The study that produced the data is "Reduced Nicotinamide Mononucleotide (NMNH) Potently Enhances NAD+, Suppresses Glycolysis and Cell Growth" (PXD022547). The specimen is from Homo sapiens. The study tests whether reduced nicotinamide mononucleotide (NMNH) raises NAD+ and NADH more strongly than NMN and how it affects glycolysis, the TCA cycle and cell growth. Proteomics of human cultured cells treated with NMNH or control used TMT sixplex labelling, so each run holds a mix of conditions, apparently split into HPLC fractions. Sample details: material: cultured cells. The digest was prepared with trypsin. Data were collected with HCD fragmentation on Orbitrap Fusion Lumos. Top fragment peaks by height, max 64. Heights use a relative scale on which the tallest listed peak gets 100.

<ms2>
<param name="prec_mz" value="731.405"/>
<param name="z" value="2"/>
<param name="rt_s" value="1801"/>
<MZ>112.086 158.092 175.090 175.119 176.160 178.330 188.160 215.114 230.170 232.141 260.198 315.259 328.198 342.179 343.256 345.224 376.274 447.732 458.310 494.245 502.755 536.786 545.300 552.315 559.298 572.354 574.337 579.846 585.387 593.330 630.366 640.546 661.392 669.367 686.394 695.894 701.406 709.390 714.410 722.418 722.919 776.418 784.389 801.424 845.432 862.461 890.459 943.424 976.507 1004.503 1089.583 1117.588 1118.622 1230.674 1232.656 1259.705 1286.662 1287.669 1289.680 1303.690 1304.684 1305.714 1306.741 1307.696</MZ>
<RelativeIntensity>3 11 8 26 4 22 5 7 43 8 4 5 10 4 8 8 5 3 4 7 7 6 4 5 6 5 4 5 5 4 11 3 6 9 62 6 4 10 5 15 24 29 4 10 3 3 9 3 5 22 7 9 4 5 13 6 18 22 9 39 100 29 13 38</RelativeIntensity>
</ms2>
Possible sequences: {"AMTK(tmt)DNNLLGR": 0.99}
Modified residues: a TMT 6/10/11-plex tag on K4
Elemental formula: C58[13C]4H109N18[15N]O19S
Calculated monoisotopic mass: 1460.7972 Da
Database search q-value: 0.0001
Neutral mass: 1460.795 Da
Order not fixed by the main ion series: none
Fragment matches: 112.086 = R-NH3 immonium, 158.092 = y1-NH3, 175.090 = a2, 175.119 = y1, 215.114 = y2-NH3, 230.170 = cleaved tag, 232.141 = y2, 328.198 = y3-NH3, 342.179 = internal NNL, 345.224 = y3, 458.310 = y4, 494.245 = b7-NH3++, 502.755 = b7++, 559.298 = b8++, 572.354 = y5, 574.337 = internal TK(tmt)D, 579.846 = y8++, 630.366 = y9++, 661.392 = b4, 669.367 = y6-NH3, 686.394 = y6, 695.894 = y10++, 776.418 = b5, 784.389 = y7-NH3, 801.424 = y7, 862.461 = a6, 890.459 = b6, 976.507 = a7, 1004.503 = b7, 1117.588 = b8, 1230.674 = b9